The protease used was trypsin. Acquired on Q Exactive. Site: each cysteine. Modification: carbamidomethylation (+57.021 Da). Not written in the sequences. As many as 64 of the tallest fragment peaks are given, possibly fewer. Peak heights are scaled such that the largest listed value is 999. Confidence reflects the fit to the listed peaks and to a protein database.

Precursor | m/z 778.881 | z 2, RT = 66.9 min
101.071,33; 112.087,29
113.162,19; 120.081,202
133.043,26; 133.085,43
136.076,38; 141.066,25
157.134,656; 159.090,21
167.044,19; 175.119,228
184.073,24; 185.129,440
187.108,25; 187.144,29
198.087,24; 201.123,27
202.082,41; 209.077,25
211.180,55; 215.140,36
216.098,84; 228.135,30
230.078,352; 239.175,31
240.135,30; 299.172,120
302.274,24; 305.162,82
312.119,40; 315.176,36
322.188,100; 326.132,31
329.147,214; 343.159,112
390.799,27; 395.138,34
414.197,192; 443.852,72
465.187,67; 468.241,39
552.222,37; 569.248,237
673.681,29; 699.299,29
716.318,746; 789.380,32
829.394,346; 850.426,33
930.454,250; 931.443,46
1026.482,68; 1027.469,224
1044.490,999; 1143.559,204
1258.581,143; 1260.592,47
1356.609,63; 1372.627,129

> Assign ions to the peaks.
112.087: imm R-17
120.081: imm F
133.043: imm C(cam)
157.134: a2
175.119: y1
185.129: b2
187.144: internal-TI-28
198.087: internal-NT-18
202.082: internal-ND-28
215.140: internal-TI
216.098: internal-NT
228.135: internal-LN
230.078: internal-ND
299.172: b3
305.162: y2-17
322.188: y2
329.147: internal-NDV
343.159: internal-LND
395.138: internal-FSC
414.197: b4
465.187: y3-17
552.222: y4-17
569.248: y4
699.299: y5-17
716.318: y5
829.394: y6
930.454: y7
1026.482: y8-18
1027.469: y8-17
1044.490: y8
1143.559: y9
1258.581: y10
1372.627: y11

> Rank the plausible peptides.
ALNDVNTIFSCFR
Estimated confidence: 99%

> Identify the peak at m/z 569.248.
Ion: y4. m/z: 569.248. Corresponds to the last 4 residues (SCFR), charge 1+.